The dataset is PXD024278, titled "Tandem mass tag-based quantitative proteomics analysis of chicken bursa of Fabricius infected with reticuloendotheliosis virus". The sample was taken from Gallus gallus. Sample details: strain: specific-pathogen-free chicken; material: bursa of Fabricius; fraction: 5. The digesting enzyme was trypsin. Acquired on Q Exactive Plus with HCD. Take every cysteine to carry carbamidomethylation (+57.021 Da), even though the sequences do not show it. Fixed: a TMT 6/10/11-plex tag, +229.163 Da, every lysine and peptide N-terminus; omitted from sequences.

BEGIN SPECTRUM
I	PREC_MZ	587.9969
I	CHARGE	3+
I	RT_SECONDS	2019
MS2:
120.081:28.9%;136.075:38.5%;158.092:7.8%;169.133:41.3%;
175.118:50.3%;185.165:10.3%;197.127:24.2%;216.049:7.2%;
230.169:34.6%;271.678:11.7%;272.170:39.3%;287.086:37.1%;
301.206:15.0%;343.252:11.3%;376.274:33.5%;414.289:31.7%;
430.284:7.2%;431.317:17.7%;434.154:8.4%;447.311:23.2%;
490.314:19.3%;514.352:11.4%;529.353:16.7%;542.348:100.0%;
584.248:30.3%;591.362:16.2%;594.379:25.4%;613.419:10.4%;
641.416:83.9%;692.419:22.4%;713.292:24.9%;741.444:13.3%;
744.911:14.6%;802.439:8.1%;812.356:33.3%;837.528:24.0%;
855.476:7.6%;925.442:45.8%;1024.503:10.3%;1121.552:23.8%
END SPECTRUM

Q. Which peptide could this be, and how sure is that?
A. ALQVPVLVEYMDR (99%)

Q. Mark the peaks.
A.
136.075  immonium Y
158.092  y1-NH3
169.133  internal VP-CO
175.118  y1
197.127  internal VP
230.169  whole tag
301.206  b1
414.289  b2
514.352  a3
542.348  b3
584.248  y4
613.419  a4
641.416  b4
713.292  y5
812.356  y6
837.528  b6
925.442  y7
1024.503  y8
1121.552  y9

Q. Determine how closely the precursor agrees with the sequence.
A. m/z calculated: 587.9972. Resulting error: -0.5 ppm.

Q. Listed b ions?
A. b1, b2, b3, b4 and b6.

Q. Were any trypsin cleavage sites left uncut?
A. Missed cleavages: none.

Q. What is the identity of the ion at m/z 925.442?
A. The peak at m/z 925.442 belongs to y7, i.e. the last 7 residues (LVEYMDR), charge 1+.